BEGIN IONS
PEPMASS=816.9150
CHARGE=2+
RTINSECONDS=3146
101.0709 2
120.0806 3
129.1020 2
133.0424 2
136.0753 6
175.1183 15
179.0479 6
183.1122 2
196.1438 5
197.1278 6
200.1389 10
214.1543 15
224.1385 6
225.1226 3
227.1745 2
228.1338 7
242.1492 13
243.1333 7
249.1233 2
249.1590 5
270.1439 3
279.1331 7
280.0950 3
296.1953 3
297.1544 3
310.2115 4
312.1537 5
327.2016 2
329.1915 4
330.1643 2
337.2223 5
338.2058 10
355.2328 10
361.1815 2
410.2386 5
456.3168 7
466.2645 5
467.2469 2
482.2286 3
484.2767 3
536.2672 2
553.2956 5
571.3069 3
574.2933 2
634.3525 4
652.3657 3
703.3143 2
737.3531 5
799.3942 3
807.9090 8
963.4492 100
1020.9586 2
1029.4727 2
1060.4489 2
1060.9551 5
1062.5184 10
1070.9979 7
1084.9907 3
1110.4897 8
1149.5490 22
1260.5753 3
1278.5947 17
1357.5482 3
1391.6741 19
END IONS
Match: QLLESVPEYNVADR (confidence 99%)
Modified residues: none; Molecular formula: C71H113N19O25; Error: -0.0 ppm; Explained intensity: 71%; Backbone bonds with an ion: 9 of 13
Labelled peaks: y1 at 175.12; y3 at 361.18; y5 at 574.29; y6 at 737.35; y8 at 963.45; y8^2+ at 482.23; y9 at 1062.52; y10 at 1149.55; y11 at 1278.59; y12 at 1391.67; b2 at 242.15; b3 at 355.23; b4 at 484.28; b5 at 571.31; y11-18 at 1260.58; b2-18 at 224.14; b2-17 at 225.12; b3-18 at 337.22; b3-17 at 338.21; b4-18 at 466.26; b4-17 at 467.25; b5-18 at 553.30; b6-18 at 652.37; a1 at 101.07; a2 at 214.15; parent-18^2+ at 807.91; internal-VP at 197.13; internal-LL at 227.17; internal-LE at 243.13; internal-LES-18 at 312.15; internal-LES at 330.16; Y immonium at 136.08

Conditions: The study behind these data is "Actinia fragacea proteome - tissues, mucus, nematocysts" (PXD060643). The specimen is from Actinia fragacea. Experimental condition: material: nematocysts; extract: SDT buffer protein extract, trypsin digest. Proteolytic enzyme: trypsin. Spectra were acquired on Q Exactive HF.